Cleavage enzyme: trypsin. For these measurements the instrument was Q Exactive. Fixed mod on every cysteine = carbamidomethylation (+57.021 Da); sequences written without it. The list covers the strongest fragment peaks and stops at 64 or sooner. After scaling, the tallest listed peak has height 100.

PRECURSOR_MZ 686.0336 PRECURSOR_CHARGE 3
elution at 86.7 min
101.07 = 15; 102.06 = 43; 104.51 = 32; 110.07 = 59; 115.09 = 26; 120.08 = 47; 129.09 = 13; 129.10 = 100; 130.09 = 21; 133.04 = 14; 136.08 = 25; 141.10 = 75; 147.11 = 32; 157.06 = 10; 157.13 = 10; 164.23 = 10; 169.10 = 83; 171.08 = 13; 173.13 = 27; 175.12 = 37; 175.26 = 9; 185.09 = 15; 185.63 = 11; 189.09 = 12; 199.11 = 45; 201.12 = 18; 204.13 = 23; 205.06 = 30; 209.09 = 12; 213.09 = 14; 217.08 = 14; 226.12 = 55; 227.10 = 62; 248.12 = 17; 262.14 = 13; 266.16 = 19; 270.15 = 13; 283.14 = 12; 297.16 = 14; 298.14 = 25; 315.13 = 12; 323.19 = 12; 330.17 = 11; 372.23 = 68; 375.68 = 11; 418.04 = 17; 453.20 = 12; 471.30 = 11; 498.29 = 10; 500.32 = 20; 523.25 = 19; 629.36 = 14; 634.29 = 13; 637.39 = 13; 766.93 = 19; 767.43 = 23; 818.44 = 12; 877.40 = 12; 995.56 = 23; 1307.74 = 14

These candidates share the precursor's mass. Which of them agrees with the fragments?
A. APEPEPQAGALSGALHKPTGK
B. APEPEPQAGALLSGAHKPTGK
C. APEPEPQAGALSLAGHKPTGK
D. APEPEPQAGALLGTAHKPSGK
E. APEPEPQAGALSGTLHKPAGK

Candidate E, APEPEPQAGALSGTLHKPAGK.

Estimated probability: 0.99
What each peak is:
ion	m/z
imm. Q	101.07
imm. E	102.06
imm. H	110.07
y(1)-H2O	129.10
y(1)-NH3	130.09
a(2)	141.10
y(1)	147.11
b(2)	169.10
y(2)	204.13
internal PAG	226.12
a(3)	270.15
internal PQA	297.16
b(3)	298.14
y(4)	372.23
y(10)^2	498.29
y(5)	500.32
internal PEPQA	523.25
y(6)	637.39
y(16)^2	766.93
y(16)^2 M+1	767.43
b(9)	877.40
y(10)	995.56
y(14)	1307.74